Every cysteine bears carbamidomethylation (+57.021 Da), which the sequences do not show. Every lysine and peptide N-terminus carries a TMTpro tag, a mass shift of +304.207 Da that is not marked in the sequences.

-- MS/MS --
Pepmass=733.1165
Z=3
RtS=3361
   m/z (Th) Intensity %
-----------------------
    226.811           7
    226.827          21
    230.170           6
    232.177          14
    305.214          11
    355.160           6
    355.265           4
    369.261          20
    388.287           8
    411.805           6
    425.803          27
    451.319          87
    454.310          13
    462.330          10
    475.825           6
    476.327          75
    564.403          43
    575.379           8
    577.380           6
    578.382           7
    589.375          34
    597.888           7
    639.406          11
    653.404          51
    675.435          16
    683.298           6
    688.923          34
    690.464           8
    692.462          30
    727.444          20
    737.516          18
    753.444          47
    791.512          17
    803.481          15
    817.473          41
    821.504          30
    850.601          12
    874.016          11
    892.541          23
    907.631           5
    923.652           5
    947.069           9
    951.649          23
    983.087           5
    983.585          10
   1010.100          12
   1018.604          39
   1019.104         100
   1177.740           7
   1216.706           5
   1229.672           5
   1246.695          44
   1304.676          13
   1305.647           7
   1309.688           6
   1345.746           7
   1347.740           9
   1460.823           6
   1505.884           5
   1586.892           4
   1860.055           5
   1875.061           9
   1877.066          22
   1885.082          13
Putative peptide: KLTPEQAEQIK
P(correct): 0.99
Other contenders: -
Molecular formula: C80[13C]21H172N18[15N]6O28
Calculated monoisotopic mass: 2196.3300 Da
Explained intensity: 63%
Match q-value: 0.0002
Neutral mass: 2196.328 Da
Order not shown by the fragments: P4-E5
Peak assignments: 305.214 whole tag | 355.160 internal PEQ | 369.261 b(1)++ | 425.803 b(2)++ | 451.319 y(1) | 476.327 b(3)++ | 564.403 y(2) | 589.375 b(5)++ | 653.404 b(6)++ | 675.435 y(3)-NH3 | 683.298 internal PEQAEQ | 688.923 b(7)++ | 692.462 y(3) | 727.444 precursor-NH3+++ | 737.516 b(1) | 753.444 b(8)++ | 817.473 b(9)++ | 821.504 y(4) | 850.601 b(2) | 874.016 b(10)++ | 892.541 y(5) | 923.652 a(3) | 951.649 b(3) | 1177.740 b(5) | 1229.672 y(8)-NH3 | 1246.695 y(8) | 1347.740 y(9) | 1460.823 y(10) | 1505.884 b(8)

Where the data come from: Proteolysis was carried out with trypsin. Spectra from Orbitrap Fusion Lumos.